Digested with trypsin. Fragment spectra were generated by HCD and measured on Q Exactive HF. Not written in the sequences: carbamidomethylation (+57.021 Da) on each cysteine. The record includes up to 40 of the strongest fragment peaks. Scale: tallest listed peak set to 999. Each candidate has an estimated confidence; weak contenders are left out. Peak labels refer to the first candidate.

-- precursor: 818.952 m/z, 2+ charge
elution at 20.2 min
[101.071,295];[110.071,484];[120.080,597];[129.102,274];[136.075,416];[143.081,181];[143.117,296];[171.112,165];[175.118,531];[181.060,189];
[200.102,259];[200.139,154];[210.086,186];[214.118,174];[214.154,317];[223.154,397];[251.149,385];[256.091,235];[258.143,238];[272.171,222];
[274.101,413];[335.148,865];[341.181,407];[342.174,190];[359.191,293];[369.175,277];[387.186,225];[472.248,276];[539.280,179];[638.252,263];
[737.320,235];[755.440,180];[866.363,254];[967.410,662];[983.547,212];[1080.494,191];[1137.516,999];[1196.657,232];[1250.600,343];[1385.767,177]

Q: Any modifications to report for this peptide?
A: None to report.

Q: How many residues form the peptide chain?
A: The peptide has 16 residues.

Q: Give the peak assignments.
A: 175.12 = y1 +R | 472.25 = y4 +PAE | 755.44 = y7 +GLL | 983.55 = y9 +DL | 1196.66 = y11 +NV | 143.08 = b2 +AA | 214.12 = b3 +A | 342.17 = b4 +Q | 101.07 = imm Q

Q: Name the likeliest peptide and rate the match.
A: AAAQVNVDLGLLPAER
Certainty: 99%
Lower-ranked matches: none

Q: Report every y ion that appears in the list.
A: y1, y4, y7, y9 and y11.

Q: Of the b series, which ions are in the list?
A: b2, b3 and b4.

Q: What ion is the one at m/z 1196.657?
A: The signal at m/z 1196.657 is annotated y11: the last 11 residues (NVDLGLLPAER), charge 1+.

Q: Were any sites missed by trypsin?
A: Missed sites: 0.